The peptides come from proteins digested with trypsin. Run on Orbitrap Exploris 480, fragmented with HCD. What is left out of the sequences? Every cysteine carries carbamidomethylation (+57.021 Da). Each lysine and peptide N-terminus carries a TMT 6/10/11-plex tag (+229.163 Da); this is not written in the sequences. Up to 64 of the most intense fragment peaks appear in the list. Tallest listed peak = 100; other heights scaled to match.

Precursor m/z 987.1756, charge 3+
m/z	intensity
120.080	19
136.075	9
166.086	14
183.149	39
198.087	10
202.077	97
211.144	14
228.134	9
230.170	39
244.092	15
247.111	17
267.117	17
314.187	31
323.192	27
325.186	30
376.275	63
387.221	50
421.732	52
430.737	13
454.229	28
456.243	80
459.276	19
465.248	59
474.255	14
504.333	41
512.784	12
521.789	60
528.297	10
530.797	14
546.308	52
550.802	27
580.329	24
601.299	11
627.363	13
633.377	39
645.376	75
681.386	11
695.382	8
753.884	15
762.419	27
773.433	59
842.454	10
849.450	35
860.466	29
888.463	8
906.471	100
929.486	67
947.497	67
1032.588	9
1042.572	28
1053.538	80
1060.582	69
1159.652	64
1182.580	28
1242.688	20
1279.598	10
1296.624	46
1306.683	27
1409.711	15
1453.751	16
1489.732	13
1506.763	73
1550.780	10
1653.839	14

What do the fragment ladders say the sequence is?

The precursor ion at m/z 987.1756 carries charge 3+, so its neutral mass is 2958.505 Da.

Start at 19.018 (water plus a proton) and follow the y series from the C-terminus:
y1 376.275: +357.257 = K(+229.16)
y2 504.333: +128.058 = Q
y3 633.377: +129.044 = E
y4 762.419: +129.042 = E
y5 849.450: +87.031 = S
y6 906.471: +57.021 = G
y7 1053.538: +147.067 = F
y8 1182.580: +129.042 = E
y9 1296.624: +114.044 = N
y10 1409.711: +113.087 = L/I
y11 1506.763: +97.052 = P
y12 1653.839: +147.076 = F
Gap from the last y ion to MH+: 1305.67 = a gap of unknown composition

In the b series, reading runs from the N-terminus and begins at a proton (1.007):
b(n) 459.276: +458.269 = a gap consistent with Q + T, after taking off the terminal +229.16
b(n) 546.308: +87.032 = S
b(n) 645.376: +99.068 = V
b(n) 773.433: +128.057 = Q
b(n) 860.466: +87.033 = S
b(n) 947.497: +87.031 = S
b(n) 1060.582: +113.085 = L/I
b(n) 1159.652: +99.070 = V
b(n) 1306.683: +147.031 = M(+15.99)
b(n) 1453.751: +147.068 = F

Partial sequence: {458.269}SVQSSLVM(+15.99)FPLNEFGSEEQK. Any L could be I.

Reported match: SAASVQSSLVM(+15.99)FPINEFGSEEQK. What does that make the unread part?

(+229.16)-SAA accounts for the 458.269 gap (calc. 458.269).
Peptide mass: 2958.505 Da (calculated).

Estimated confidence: 99%
Peak identities:
y1	376.275
y2	504.333
y3	633.377
y4	762.419
y5	849.450
y6	906.471
y7	1053.538
y8	1182.580
y9	1296.624
y10	1409.711
y11	1506.763
y11(2+)	753.884
y12	1653.839
b3	459.276
b4	546.308
b5	645.376
b6	773.433
b7	860.466
b8	947.497
b9	1060.582
b10	1159.652
b11	1306.683
b12	1453.751
y6-H2O	888.463
y9-NH3	1279.598
y11-NH3	1489.732
b4-H2O	528.297
b5-H2O	627.363
b7-H2O	842.454
b8-H2O	929.486
b9-H2O	1042.572
b11-CH4SO	1242.688
a9	1032.588
int PI-CO	183.149
int PI	211.144
int VQ	228.134
int NE	244.092
int VM(+15.99)	247.111
int PIN	325.186
int SSLV	387.221
int PINE	454.229
int PINEF	601.299
Imm-F	120.080
tag ion	230.170